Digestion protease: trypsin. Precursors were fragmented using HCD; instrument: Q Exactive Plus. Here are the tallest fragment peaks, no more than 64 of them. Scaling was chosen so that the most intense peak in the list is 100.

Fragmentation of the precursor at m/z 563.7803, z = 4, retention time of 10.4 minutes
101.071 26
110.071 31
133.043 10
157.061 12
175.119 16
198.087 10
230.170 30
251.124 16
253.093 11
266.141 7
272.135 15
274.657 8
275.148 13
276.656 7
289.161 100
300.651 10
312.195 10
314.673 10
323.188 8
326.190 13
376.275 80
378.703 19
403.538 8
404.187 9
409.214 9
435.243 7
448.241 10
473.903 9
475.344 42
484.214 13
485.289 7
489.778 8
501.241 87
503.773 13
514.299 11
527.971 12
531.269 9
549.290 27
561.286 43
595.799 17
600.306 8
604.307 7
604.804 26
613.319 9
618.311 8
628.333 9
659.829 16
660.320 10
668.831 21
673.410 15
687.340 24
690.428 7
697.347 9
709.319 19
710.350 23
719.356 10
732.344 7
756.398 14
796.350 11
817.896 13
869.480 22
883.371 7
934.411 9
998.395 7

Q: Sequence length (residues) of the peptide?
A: 17 residues.

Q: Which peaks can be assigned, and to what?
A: 175.119 is y1 +R | 289.161 is y2 +N | 404.187 is y3 +D | 501.241 is y4 +P | 251.124 is y4(2+) | 600.306 is y5 +V | 687.340 is y6 +S | 514.299 is b2 +[+229.1629]-FH | 628.333 is b3 +N | 314.673 is b3(2+) | 756.398 is b4 +Q | 378.703 is b4(2+) | 869.480 is b5 +L | 435.243 is b5(2+) | 503.773 is b6(2+) +H | 561.286 is b7(2+) +D | 604.804 is b8(2+) +S | 403.538 is b8(3+) | 668.831 is b9(2+) +Q | 719.356 is b10(2+) +T | 272.135 is y2-17 | 484.214 is y4-17 | 595.799 is b8-18(2+) | 659.829 is b9-18(2+) | 660.320 is b9-17(2+) | 710.350 is b10-18(2+) | 817.896 is b12-18(2+) | 253.093 is internal-HD | 101.071 is Q immonium | 110.071 is H immonium | 230.170 is whole tag

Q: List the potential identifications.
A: [+229.1629]-FHNQLHDSQTQSVPDNR - 99%
Probably mixed in: [+229.1629]-M[+15.9949]ATC[+57.0215]SSDQSVK[+229.1629], 3+, precursor 563.28. Ions: 376.275 is y1 | 448.241 is b2 | 475.344 is y2 | 549.290 is b3 | 690.428 is y4 | 709.319 is b4 | 796.350 is b5